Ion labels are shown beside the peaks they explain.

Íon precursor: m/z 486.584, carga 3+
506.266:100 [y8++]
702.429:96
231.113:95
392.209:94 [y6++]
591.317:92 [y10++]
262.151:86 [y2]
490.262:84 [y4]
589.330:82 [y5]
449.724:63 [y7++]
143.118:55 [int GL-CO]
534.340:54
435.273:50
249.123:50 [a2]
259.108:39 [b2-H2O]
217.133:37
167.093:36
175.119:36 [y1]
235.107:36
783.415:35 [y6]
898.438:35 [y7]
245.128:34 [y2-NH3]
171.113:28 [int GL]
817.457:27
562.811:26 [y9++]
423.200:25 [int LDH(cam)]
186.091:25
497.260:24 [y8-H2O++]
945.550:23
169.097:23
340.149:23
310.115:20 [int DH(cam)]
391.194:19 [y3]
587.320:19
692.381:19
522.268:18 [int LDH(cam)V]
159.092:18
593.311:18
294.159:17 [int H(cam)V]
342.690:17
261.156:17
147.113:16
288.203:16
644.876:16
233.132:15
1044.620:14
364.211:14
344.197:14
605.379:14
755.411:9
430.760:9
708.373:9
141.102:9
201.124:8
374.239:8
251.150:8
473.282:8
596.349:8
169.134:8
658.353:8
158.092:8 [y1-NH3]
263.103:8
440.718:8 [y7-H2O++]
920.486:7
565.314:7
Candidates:
1. EFGLLDH(cam)VVESR (fair)
2. EFGLIDH(cam)VVESR (speculative)
Measured neutral mass: 1456.730 Da

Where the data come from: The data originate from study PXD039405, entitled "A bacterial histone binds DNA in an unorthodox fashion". The sample: organism: Bdellovibrio bacteriovorus; material: cells; extract: whole cell extract; method: Q Exactive, HCD, 120 min gradient. The proteins underwent trypsin digestion. Note that fragmentation was by HCD.